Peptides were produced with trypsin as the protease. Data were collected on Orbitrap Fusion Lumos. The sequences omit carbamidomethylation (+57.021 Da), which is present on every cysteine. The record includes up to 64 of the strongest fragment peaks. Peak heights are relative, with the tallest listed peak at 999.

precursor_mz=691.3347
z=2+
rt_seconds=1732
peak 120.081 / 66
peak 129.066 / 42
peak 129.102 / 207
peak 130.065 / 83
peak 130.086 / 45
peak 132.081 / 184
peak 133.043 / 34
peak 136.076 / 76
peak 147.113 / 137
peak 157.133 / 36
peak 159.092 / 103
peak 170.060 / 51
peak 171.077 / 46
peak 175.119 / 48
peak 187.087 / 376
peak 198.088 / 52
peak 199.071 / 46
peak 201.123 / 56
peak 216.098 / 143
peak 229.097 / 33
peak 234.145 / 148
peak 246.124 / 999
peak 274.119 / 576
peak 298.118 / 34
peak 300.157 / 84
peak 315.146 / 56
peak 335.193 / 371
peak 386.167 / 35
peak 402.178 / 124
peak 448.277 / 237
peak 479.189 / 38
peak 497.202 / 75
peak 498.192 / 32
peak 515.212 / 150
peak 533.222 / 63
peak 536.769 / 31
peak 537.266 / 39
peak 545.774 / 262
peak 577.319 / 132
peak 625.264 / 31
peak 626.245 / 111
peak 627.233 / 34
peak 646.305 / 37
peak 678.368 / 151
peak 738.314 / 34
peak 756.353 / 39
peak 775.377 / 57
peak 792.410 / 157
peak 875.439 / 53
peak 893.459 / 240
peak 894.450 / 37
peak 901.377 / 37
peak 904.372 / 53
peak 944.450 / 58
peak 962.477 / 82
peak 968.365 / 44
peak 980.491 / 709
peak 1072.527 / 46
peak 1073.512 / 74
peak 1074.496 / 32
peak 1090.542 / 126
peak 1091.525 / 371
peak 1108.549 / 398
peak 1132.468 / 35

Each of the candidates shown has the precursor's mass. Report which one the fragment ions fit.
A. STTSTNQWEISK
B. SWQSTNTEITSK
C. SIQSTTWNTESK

Candidate B. Matching the b and y ions to the spectrum gives 2 for A, 12 for B and 3 for C.

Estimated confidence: 0.99
Explained peaks:
129.102	y1-H2O
130.086	y1-NH3
147.113	y1
159.092	immonium W
198.088	int. QS-H2O
216.098	int. QS
234.145	y2
246.124	a2
274.119	b2
315.146	int. WQ
335.193	y3
402.178	b3
448.277	y4
545.774	y10-H2O^2
577.319	y5
678.368	y6
775.377	y7-NH3
792.410	y7
893.459	y8
962.477	y9-H2O
980.491	y9
1090.542	y10-H2O
1091.525	y10-NH3
1108.549	y10